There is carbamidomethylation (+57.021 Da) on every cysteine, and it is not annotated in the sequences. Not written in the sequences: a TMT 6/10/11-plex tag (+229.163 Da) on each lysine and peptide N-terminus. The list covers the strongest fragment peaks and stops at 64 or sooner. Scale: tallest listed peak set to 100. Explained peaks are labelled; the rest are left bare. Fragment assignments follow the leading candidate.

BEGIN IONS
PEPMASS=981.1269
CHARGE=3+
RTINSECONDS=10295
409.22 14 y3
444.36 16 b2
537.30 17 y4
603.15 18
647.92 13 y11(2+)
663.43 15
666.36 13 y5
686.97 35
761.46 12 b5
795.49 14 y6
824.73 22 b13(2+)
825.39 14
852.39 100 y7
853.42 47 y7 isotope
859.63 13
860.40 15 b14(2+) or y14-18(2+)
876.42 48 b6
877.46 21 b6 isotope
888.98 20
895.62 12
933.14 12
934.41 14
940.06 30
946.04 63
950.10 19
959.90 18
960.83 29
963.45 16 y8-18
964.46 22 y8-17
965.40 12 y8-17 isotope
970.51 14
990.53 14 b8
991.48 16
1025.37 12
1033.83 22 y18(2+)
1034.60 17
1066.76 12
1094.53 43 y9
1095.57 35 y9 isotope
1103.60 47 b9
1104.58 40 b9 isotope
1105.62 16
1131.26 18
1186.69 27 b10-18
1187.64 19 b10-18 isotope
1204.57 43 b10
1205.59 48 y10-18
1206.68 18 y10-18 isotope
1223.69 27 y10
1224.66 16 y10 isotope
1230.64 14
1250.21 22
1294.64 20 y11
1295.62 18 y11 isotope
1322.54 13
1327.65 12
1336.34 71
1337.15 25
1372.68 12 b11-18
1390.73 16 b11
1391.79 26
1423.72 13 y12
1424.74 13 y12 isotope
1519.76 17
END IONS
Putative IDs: {"VDVSMDGGLTWQEAELEGEEQHPR": "99%"}
Mods: only the fixed ones
Formula: C122[13C]4H194N33[15N]O45S
Calculated monoisotopic mass: 2940.3763 Da
Precursor mass error: -5.9 ppm
Intensity explained: 59%
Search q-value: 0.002
Precursor neutral mass: 2940.359 Da
Residues the ladder does not order: V1-D2, V3-M5, L16-E17, H22-R24

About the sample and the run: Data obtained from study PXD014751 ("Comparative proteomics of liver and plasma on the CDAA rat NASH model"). Source species: Rattus norvegicus. Conditions of this sample: strain: Han Wistar (RjHan:WI); time: 12 weeks on diet; diet: CDAA and CSAA animals mixed in one TMT plex. Cleaved with trypsin. Data were collected with CID fragmentation on Orbitrap Fusion Lumos. Fragments were measured at unit resolution, so match them within 0.5 m/z.